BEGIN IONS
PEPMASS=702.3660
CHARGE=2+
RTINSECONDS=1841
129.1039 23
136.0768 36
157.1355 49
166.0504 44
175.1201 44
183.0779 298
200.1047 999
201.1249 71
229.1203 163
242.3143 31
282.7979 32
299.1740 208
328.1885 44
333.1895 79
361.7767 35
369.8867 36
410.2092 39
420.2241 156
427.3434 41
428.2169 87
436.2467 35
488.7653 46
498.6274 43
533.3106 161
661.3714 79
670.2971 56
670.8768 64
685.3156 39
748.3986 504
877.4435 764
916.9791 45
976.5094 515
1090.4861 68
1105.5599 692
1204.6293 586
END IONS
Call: AQVQ[+0.9840]VESQLSSAR, probability 99%
PTMs: deamidation on Q4; Organism: Homo sapiens; Residues the ladder does not order: A1-Q2, S11-A12
Assigned peaks: y(1) 175.12 | y(3) 333.19 | y(4) 420.22 | y(5) 533.31 | y(6) 661.37 | y(7) 748.40 | y(8) 877.44 | y(9) 976.51 | y(9)++ 488.77 | y(10) 1105.56 | y(11) 1204.63 | b(2) 200.10 | b(3) 299.17 | b(4) 428.22 | b(2)-NH3 183.08 | b(4)-H2O 410.21 | LS internal 201.12 | VQ[+0.9840] internal 229.12 | VQ[+0.9840]V internal 328.19

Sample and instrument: Taxonomy: Homo sapiens. The enzyme used for digestion was trypsin. Ion dissociation was performed by HCD.